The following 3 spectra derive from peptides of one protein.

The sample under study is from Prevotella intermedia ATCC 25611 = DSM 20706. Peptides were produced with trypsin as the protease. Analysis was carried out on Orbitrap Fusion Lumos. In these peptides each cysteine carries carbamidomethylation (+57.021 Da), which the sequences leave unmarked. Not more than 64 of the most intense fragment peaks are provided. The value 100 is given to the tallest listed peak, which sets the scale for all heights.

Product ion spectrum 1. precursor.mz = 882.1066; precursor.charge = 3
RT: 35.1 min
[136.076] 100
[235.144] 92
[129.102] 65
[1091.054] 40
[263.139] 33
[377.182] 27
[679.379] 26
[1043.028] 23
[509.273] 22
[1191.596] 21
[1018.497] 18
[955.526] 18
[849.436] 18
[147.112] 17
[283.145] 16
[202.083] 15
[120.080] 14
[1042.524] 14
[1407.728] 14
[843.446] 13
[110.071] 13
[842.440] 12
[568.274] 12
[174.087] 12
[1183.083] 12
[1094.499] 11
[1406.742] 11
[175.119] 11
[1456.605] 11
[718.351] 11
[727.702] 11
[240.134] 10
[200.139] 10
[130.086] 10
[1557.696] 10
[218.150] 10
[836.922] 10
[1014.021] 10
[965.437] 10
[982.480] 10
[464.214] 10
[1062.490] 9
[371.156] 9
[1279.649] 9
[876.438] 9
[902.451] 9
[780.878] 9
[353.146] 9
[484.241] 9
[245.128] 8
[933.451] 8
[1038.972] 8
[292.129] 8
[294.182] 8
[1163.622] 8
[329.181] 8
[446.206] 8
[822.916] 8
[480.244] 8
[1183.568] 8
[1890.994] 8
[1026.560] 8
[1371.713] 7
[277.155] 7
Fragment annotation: y1 at 147.112; y2 at 218.150; y4 at 509.273; y6 at 679.379; y7 at 842.440; y8 at 955.526; y9 at 1026.560; y10 at 1163.622; y12 at 1406.742; y14 2+ at 849.436; y17 2+ at 1014.021; y18 2+ at 1042.524; y19 2+ at 1091.054; y21 2+ at 1191.596; b2 at 263.139; b3 at 377.182; b4 at 464.214; y1-H2O at 129.102; y1-NH3 at 130.086; y2-H2O at 200.139; y3-NH3 at 329.181; y21-NH3 2+ at 1183.083; b2-H2O at 245.128; b4-H2O at 446.206; a2 at 235.144; p-NH3 3+ at 876.438; internal-NS-CO at 174.087; internal-NS at 202.083; internal-IY at 277.155; internal-YQ at 292.129; internal-PGSE at 371.156; internal-PGSEI at 484.241; immonium H at 110.071; immonium Y at 136.076; y18 2+ M+1 at 1043.028
Peptide: YVNSPGSEIYQKDHALYGIYQAK
Probability: 99%
Competing matches: n/a

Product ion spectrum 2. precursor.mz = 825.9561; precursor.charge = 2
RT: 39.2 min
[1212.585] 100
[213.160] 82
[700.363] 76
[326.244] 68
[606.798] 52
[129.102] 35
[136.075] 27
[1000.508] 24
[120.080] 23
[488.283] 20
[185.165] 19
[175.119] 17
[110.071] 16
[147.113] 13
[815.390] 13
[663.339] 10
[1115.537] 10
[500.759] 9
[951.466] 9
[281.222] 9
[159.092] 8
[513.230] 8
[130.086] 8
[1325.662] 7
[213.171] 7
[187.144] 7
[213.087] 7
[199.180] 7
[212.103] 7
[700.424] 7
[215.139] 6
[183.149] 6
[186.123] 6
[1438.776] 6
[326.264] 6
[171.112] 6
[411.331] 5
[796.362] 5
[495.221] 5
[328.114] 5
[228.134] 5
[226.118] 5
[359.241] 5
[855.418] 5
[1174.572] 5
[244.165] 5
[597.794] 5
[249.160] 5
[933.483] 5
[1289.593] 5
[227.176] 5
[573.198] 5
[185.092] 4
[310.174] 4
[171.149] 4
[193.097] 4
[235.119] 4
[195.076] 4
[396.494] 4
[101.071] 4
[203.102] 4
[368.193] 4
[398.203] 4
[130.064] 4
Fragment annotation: y1 at 175.119; y3 at 359.241; y4 at 488.283; y6 at 700.363; y7 at 815.390; y9 at 1000.508; y9 2+ at 500.759; y10 at 1115.537; y11 at 1212.585; y11 2+ at 606.798; y12 at 1325.662; y12 2+ at 663.339; b2 at 213.160; b3 at 326.244; y11-H2O 2+ at 597.794; a2 at 185.165; internal-PD-CO at 185.092; internal-GK at 186.123; internal-LL-CO at 199.180; internal-PD at 213.087; internal-LL at 227.176; internal-DPD at 328.114; internal-PDGK at 398.203; internal-PDGKD at 513.230
Peptide: VLLLPDGKDPDELAR
Probability: 99%
Competing matches: n/a

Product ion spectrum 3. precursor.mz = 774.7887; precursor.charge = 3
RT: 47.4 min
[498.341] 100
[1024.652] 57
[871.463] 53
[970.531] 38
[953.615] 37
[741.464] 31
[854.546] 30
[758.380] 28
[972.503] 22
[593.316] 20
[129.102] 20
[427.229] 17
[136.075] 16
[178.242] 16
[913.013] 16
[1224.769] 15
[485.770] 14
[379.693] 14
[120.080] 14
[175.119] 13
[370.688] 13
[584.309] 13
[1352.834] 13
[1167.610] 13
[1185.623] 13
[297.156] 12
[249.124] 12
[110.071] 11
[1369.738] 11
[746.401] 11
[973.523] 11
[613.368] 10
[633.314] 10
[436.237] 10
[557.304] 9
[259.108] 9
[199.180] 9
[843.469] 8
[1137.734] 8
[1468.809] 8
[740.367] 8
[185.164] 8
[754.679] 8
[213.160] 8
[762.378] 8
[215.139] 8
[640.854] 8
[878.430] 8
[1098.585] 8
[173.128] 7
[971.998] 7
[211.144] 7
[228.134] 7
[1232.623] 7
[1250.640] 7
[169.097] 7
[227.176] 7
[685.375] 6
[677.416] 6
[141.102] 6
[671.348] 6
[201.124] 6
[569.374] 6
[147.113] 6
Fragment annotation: y1 at 175.119; y4 at 498.341; y5 at 613.368; y6 at 741.464; y7 at 854.546; y8 at 953.615; y9 at 1024.652; y10 at 1137.734; y10 2+ at 569.374; y11 at 1224.769; y12 at 1352.834; b5 at 557.304; b6 at 671.348; b7 at 758.380; b7 2+ at 379.693; b8 at 871.463; b8 2+ at 436.237; b9 at 970.531; b9 2+ at 485.770; b10 at 1098.585; b11 at 1185.623; b11 2+ at 593.316; b13 at 1369.738; b13 2+ at 685.375; b14 at 1468.809; b17 2+ at 913.013; b7-H2O at 740.367; b7-H2O 2+ at 370.688; b8-H2O 2+ at 427.229; b11-H2O at 1167.610; b11-H2O 2+ at 584.309; b12-H2O 2+ at 640.854; a8 at 843.469; internal-SI-CO at 173.128; internal-IV-CO at 185.164; internal-IL-CO at 199.180; internal-SI at 201.124; internal-PI at 211.144; internal-IV at 213.160; internal-IL at 227.176; internal-IN at 228.134
Peptide: RSEAINSIVQSIAVIKDPILR
Probability: 99%
Competing matches: n/a

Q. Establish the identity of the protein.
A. DNA primase (dnaG, A0AAD1BIS9).

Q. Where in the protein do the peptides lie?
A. YVNSPGSEIYQKDHALYGIYQAK (237-259), VLLLPDGKDPDELAR (341-355), RSEAINSIVQSIAVIKDPILR (391-411).

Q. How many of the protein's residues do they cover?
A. That is 59 of 647 residues, so 9%.